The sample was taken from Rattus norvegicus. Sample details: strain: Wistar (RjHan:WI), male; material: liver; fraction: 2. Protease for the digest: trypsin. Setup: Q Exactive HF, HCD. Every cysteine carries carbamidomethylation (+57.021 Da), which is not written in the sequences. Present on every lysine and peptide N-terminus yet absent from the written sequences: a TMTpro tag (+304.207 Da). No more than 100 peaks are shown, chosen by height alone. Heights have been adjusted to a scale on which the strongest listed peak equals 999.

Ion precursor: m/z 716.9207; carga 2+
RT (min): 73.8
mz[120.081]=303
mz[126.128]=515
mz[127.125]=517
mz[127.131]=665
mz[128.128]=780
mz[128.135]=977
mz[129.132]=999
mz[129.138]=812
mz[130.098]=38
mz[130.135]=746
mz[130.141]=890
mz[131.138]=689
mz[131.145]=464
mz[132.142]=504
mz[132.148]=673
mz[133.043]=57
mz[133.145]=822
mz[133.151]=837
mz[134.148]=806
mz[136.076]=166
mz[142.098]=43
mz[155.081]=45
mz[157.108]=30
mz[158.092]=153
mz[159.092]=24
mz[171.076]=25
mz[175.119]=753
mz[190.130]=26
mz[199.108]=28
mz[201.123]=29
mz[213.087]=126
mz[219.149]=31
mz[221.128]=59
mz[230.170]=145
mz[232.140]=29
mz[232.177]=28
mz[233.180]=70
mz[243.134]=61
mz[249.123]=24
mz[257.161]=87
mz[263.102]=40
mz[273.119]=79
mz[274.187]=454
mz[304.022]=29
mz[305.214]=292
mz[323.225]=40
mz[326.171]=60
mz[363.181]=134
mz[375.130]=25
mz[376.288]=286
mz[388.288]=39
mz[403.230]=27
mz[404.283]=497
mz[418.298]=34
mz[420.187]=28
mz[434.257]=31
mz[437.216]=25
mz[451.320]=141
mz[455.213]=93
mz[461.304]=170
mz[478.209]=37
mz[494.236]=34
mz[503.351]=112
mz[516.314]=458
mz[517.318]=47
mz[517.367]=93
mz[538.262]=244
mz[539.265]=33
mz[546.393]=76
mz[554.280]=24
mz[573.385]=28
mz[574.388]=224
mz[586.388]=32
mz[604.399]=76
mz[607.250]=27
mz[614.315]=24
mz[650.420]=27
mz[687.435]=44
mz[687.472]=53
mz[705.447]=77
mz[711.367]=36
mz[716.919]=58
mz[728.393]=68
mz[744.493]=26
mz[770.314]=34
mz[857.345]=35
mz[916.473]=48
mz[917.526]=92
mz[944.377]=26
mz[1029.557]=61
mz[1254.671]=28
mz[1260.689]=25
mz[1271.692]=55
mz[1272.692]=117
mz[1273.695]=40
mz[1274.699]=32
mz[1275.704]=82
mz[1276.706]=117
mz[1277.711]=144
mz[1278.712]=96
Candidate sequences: {"VLSTPDLEVR": "99%"}
Mods: only the fixed ones; Elemental formula: C57[13C]7H110N14[15N]2O20; Precursor error: +0.7 ppm; Explained intensity: 81%; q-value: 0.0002; Source protein: Coatomer subunit beta (Copb1, P23514); Neutral mass: 1431.827 Da
Interpreted peaks: 126.13 [tag reporter], 127.13 [tag reporter], 127.13 [tag reporter], 128.13 [tag reporter], 128.14 [tag reporter], 129.13 [tag reporter], 129.14 [tag reporter], 130.14 [tag reporter], 130.14 [tag reporter], 131.14 [tag reporter], 131.15 [tag reporter], 132.14 [tag reporter], 132.15 [tag reporter], 133.15 [tag reporter], 133.15 [tag reporter], 134.15 [tag reporter], 157.11 [y1-18], 158.09 [y1-17], 175.12 [y1], 199.11 [internal TP], 201.12 [internal LS], 213.09 [internal PD], 243.13 [internal LE], 257.16 [y2-17], 274.19 [y2], 305.21 [tag ion], 326.17 [internal PDL], 376.29 [a1], 403.23 [y3], 404.28 [b1], 455.21 [internal PDLE], 516.31 [y4], 517.32 [y4 isotope], 517.37 [b2], 554.28 [internal PDLEV], 586.39 [b3-18], 604.40 [b3], 614.32 [y5-17], 687.44 [b4-18], 705.45 [b4], 711.37 [y6-17], 716.92 [precursor^2+], 728.39 [y6], 916.47 [y8], 917.53 [b6], 1029.56 [y9]